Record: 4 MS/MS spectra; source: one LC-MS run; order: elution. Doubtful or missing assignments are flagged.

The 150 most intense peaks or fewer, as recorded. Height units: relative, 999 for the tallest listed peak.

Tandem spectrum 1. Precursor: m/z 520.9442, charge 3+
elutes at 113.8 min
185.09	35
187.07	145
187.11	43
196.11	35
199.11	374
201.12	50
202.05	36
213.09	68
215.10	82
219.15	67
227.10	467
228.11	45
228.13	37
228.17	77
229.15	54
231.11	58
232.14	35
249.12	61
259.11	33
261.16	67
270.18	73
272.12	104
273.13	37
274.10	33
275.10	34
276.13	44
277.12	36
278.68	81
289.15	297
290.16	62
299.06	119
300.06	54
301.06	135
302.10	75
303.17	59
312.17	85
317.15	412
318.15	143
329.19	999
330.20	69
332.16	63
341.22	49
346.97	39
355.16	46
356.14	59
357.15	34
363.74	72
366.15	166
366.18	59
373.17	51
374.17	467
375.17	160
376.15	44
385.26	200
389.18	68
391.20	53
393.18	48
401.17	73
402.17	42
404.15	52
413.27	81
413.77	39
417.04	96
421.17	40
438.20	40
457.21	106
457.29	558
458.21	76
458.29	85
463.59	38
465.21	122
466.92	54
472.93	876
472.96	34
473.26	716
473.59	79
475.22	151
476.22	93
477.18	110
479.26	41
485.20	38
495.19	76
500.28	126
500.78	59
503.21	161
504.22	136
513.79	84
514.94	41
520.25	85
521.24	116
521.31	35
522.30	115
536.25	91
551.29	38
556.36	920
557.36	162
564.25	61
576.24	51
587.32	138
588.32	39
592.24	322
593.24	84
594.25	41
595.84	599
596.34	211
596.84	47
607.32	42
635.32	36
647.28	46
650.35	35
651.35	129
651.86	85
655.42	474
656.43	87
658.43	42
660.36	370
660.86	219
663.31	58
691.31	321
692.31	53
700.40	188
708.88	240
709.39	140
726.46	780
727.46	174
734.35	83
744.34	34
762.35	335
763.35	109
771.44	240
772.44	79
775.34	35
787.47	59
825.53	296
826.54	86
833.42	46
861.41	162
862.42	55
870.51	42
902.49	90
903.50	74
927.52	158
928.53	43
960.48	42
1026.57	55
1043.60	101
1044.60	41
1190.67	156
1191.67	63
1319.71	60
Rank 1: GSPEFW(diox)VAVVKPGR
How sure: fairly confident
Elemental formula: C72H109N19O20 | Calculated monoisotopic mass: 1559.8096 Da | Precursor mass error: +0.7 ppm | Matched intensity: 66%
Assignments:
185.09 → internal SP
199.11 → internal PE-CO
227.10 → internal PE
228.11 → internal PE isotope
228.17 → internal VK
229.15 → y4++
232.14 → y2+
249.12 → internal EF-CO
259.11 → internal EF-H2O
270.18 → internal VAV
277.12 → internal EF
278.68 → y5++
312.17 → y3-NH3+
329.19 → y3+
330.20 → y3+ isotope
363.74 → y7++
366.15 → internal FW(diox)
374.17 → internal PEF
375.17 → internal PEF isotope
389.18 → internal W(diox)VA
413.27 → y8++
413.77 → y8++ isotope
457.29 → y4+
458.29 → y4+ isotope
465.21 → internal FW(diox)V
472.93 → y12+++
473.26 → y12+++ isotope
473.59 → y12+++ 2nd isotope
477.18 → internal EFW(diox)-H2O
495.19 → internal EFW(diox)
513.79 → y9-NH3++
514.94 → precursor-H2O+++
536.25 → internal FW(diox)VA
556.36 → y5+
557.36 → y5+ isotope
592.24 → internal PEFW(diox)
593.24 → internal PEFW(diox) isotope
594.25 → internal EFW(diox)V
595.84 → y10++
596.34 → y10++ isotope
596.84 → y10++ 2nd isotope
651.35 → y11-H2O++
651.86 → y11-H2O++ isotope
655.42 → y6+
656.43 → y6+ isotope
660.36 → y11++
660.86 → y11++ isotope
691.31 → internal PEFW(diox)V
692.31 → internal PEFW(diox)V isotope
708.88 → y12++
709.39 → y12++ isotope
726.46 → y7+
727.46 → y7+ isotope
762.35 → internal PEFW(diox)VA
763.35 → internal PEFW(diox)VA isotope
825.53 → y8+
826.54 → y8+ isotope
1026.57 → y9-NH3+
1043.60 → y9+
1044.60 → y9+ isotope
1190.67 → y10+
1191.67 → y10+ isotope
1319.71 → y11+

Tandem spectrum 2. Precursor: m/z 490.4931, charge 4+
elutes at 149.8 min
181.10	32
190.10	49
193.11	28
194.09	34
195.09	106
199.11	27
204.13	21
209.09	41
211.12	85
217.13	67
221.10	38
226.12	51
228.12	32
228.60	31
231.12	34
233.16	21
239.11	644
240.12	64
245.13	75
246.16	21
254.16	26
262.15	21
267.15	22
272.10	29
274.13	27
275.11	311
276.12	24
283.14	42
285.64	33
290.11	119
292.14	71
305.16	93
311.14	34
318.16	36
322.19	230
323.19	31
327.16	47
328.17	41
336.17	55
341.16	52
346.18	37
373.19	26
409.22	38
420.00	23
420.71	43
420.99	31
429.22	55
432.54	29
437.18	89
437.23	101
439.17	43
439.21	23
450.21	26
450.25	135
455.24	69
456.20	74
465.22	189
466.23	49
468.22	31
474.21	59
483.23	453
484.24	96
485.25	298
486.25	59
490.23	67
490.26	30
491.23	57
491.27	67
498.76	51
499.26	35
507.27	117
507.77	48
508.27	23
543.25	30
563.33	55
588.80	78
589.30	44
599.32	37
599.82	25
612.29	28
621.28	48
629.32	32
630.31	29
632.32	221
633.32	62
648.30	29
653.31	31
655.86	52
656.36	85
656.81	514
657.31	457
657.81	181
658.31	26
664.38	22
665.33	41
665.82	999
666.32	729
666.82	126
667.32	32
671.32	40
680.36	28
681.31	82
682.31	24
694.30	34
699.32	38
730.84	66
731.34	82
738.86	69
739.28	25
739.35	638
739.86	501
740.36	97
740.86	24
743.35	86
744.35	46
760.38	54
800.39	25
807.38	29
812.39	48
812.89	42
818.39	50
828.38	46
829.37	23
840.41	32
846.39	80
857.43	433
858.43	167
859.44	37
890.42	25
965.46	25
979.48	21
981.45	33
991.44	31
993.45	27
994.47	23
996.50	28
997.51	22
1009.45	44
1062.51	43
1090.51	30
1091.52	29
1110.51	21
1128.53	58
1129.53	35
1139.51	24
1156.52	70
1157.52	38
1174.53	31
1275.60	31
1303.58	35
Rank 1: no reliable match

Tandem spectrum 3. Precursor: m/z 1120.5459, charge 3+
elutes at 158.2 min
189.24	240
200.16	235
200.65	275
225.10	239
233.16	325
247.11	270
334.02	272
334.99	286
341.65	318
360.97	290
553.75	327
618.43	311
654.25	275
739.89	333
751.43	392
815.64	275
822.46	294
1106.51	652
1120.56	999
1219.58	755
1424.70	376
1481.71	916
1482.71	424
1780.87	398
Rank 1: LFAKDDETEGLVM(ox)IGEIGGSAEEEAAEYIKK with an M+1 precursor
How sure: tentative
Assignments:
233.16 → a2+
247.11 → internal VM(ox)
553.75 → b10++
751.43 → y6+
822.46 → y7+
1106.51 → b10+
1219.58 → b11+
1424.70 → y13+
1481.71 → y14+
1482.71 → y14+ isotope
1780.87 → y17+

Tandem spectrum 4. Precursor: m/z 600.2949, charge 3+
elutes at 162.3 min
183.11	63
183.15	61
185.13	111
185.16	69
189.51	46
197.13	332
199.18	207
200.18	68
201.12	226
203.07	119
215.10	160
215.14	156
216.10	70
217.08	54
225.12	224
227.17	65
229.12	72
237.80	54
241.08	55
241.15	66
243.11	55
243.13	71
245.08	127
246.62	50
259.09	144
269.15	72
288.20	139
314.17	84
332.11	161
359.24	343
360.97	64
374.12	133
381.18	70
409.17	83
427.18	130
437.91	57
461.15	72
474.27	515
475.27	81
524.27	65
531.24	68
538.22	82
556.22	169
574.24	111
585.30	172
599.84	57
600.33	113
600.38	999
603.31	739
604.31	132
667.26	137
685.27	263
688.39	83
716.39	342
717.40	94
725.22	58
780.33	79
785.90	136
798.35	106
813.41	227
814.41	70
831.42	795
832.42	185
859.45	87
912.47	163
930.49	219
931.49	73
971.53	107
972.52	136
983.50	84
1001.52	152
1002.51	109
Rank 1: no reliable match

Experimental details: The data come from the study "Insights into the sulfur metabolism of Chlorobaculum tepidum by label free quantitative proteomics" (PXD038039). Sample organism: Chlorobaculum tepidum TLS. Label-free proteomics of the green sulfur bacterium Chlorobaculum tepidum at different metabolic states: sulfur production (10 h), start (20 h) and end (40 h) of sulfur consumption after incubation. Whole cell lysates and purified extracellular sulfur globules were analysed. Experimental condition: material: whole cell lysate; time: 20 hours post incubation. Cleavage enzyme: trypsin. Fragmentation: HCD.